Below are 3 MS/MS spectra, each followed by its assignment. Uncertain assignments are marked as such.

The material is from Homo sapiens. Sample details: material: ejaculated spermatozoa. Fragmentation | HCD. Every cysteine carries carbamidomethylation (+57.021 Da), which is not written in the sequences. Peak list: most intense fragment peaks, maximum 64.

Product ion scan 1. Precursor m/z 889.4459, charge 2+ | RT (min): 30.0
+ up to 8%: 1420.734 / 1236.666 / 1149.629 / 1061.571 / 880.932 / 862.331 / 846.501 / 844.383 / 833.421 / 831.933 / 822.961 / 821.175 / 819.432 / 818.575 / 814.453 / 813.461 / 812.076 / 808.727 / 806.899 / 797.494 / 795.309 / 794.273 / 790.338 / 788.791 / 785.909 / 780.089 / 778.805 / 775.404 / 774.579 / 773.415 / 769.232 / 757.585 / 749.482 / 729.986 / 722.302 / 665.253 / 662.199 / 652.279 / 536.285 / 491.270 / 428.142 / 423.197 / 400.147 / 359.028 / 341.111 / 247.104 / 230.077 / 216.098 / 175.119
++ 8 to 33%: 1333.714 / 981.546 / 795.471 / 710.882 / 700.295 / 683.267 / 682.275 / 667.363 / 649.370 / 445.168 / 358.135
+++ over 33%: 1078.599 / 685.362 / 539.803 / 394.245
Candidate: N[+0.9840]NQSPSAPPAKPPSTQR [80%] / NN[+0.9840]QSPSAPPAKPPSTQR [15%]
The site of the modification is ambiguous.
Protein: A-kinase anchor protein 4 (AKAP4, Q5JQC9)
Identified fragments, assuming the first: 175.119 -> y1; 216.098 -> int QS; 230.077 -> b2; 341.111 -> b3-NH3; 358.135 -> b3; 394.245 -> int PPAK; 428.142 -> b4-NH3; 445.168 -> b4; 491.270 -> y9(2+); 539.803 -> y10(2+); 667.363 -> y13(2+); 682.275 -> b7-H2O; 683.267 -> b7-NH3; 685.362 -> y6; 700.295 -> b7; 710.882 -> y14(2+); 813.461 -> y7; 831.933 -> y16(2+); 880.932 -> p-NH3(2+); 981.546 -> y9; 1061.571 -> y10-NH3; 1078.599 -> y10; 1149.629 -> y11; 1236.666 -> y12; 1333.714 -> y13; 1420.734 -> y14

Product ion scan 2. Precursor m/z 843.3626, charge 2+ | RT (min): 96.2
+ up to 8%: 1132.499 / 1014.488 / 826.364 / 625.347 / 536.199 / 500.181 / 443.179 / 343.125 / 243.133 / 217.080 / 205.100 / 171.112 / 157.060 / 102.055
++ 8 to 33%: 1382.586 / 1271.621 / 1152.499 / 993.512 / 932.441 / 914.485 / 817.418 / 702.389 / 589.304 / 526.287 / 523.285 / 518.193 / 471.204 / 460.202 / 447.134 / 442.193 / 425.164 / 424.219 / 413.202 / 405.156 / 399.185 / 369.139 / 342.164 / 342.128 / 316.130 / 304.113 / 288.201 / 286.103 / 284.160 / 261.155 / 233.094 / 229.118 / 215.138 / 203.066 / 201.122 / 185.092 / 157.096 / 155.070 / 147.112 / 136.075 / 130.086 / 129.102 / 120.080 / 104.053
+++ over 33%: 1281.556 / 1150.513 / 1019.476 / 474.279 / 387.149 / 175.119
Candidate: SDTTMMSDDIDWLR [99%]
Modifications: none | Protein: A-kinase anchor protein 4 (AKAP4, Q5JQC9)
Identified fragments: 104.053 -> imm. M; 175.119 -> y1; 201.122 -> int DI-CO; 203.066 -> b2; 205.100 -> int TM-CO; 217.080 -> int DT; 229.118 -> int DI; 233.094 -> int TM; 286.103 -> b3-H2O; 288.201 -> y2; 304.113 -> b3; 387.149 -> b4-H2O; 405.156 -> b4; 474.279 -> y3; 518.193 -> b5-H2O; 536.199 -> b5; 589.304 -> y4; 702.389 -> y5; 817.418 -> y6; 932.441 -> y7; 1019.476 -> y8; 1132.499 -> y9-H2O; 1150.513 -> y9; 1281.556 -> y10; 1382.586 -> y11

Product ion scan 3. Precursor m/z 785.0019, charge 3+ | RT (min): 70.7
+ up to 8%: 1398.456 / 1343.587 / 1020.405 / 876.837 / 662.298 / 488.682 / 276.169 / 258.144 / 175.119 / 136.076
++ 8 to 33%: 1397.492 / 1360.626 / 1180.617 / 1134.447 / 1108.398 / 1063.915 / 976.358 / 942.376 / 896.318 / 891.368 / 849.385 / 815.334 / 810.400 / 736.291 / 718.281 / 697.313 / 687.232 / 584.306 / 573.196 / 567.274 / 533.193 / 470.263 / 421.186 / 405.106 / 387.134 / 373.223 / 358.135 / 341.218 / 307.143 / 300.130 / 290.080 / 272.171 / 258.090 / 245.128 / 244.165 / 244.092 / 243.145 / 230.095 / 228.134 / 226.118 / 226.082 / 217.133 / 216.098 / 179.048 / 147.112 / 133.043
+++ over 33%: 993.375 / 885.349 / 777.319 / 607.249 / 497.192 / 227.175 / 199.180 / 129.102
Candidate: LLNENPFKCEDPCEGENKC [99%]
Modifications: only the fixed ones | Protein: A-kinase anchor protein 4 (AKAP4, Q5JQC9)
Identified fragments: 133.043 -> imm. C(cam); 179.048 -> y1; 199.180 -> a2; 216.098 -> int NE-CO; 217.133 -> int PF-CO; 226.082 -> int NE-H2O; 227.175 -> b2; 228.134 -> int LN; 230.095 -> int PC-CO; 243.145 -> int NK; 244.092 -> int NE; 245.128 -> int PF; 258.090 -> int PC; 276.169 -> int FK; 290.080 -> int CE; 307.143 -> y2; 341.218 -> b3; 358.135 -> int NEN; 373.223 -> int PFK; 387.134 -> int PCE; 405.106 -> int CED; 421.186 -> y3; 470.263 -> b4; 488.682 -> y8-NH3(2+); 497.192 -> y8(2+); 567.274 -> b5-NH3; 573.196 -> int PCEGE; 584.306 -> b5; 607.249 -> y5; 662.298 -> int PFKCE; 718.281 -> y6-H2O; 736.291 -> y6; 777.319 -> int PFKCED; 876.837 -> y14-NH3(2+); 885.349 -> y14(2+); 896.318 -> y7; 942.376 -> y15(2+); 976.358 -> y8-NH3; 993.375 -> y8; 1063.915 -> y17(2+); 1108.398 -> y9; 1343.587 -> b11-NH3; 1360.626 -> b11